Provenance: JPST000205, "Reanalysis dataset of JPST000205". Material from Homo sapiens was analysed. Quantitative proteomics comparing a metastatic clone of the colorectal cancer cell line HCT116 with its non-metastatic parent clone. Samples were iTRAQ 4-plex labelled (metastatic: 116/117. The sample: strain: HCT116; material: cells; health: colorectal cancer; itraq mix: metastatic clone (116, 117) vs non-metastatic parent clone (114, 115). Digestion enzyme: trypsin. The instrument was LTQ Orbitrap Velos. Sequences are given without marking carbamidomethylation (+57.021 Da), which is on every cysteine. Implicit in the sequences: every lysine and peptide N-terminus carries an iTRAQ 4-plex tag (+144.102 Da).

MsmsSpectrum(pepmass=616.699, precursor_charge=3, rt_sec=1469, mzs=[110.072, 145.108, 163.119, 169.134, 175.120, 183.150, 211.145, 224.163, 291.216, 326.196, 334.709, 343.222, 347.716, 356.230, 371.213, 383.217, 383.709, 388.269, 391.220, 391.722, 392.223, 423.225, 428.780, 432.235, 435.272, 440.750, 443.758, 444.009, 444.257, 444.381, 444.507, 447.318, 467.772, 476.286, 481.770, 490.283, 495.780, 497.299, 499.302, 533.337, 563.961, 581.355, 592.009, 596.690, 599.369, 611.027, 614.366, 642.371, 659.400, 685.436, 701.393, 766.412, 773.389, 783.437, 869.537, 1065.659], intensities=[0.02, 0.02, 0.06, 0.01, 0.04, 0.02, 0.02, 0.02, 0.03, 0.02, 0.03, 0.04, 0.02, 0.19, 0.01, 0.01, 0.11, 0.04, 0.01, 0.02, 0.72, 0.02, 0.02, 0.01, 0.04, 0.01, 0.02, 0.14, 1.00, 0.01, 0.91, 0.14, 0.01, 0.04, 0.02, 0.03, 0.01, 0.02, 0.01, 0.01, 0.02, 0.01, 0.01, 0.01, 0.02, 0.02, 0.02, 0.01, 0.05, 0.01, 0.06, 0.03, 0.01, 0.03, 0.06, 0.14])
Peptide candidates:
1. RRPNDPVPIPDKR, 0.99
Calculated monoisotopic mass: 1847.0733 Da
Explained intensity: 37%
Bonds covered: 7 of 12
Protein's organism: Homo sapiens
Precursor neutral mass: 1847.075 Da
Order not fixed by the main ion series: R1-N4, P8-I9, P10-D11
Peak labels: 145.108 is cleaved tag, 175.120 is y_1, 224.163 is y_2++, 326.196 is b_4-NH3++, 334.709 is b_4++, 383.217 is b_5-H2O++, 383.709 is b_5-NH3++, 392.223 is b_5++, 423.225 is PIPD internal, 432.235 is b_6-NH3++, 435.272 is y_6++, 440.750 is b_6++, 447.318 is y_2, 481.770 is b_7-NH3++, 490.283 is b_7++, 533.337 is y_8++, 611.027 is p-NH3+++, 642.371 is y_4-NH3, 659.400 is y_4, 701.393 is b_11++, 766.412 is b_5-NH3, 783.437 is b_5, 869.537 is y_6, 1065.659 is y_8